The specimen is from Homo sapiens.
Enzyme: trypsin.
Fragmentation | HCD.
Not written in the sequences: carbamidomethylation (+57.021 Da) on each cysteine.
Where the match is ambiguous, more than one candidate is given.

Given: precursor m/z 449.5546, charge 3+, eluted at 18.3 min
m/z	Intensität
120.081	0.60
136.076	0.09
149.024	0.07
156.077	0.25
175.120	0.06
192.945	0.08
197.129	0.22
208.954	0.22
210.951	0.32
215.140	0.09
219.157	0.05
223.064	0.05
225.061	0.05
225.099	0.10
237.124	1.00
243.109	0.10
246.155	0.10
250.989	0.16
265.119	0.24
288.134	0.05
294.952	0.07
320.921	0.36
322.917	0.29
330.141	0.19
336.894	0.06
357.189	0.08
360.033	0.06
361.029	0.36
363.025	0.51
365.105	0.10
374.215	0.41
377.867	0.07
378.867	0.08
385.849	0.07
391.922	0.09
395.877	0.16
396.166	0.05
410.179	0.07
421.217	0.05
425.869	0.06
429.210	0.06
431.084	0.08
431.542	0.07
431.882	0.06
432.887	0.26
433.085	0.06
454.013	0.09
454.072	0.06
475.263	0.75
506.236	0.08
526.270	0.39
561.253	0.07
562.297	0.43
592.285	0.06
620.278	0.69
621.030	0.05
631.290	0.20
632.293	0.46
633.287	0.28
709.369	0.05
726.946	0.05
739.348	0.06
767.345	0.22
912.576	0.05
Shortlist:
#1 Q(deam)ISHGNFSTQAR (65%)
#2 QISHGN(deam)FSTQAR (35%)
Localization is not certain.
Protein: Tuftelin (TUFT1, Q9NNX1)
Residues: 351-362
Ion assignments (best match): 475.26: y4; 620.28: b6-H2O; 120.08: imm F; 562.30: y5; 374.22: y3; 767.35: b7-H2O; 246.16: y2; 215.14: a2; 357.19: y3-NH3; 506.24: b5-H2O; 175.12: y1; 396.17: int. SHGN; 709.37: y6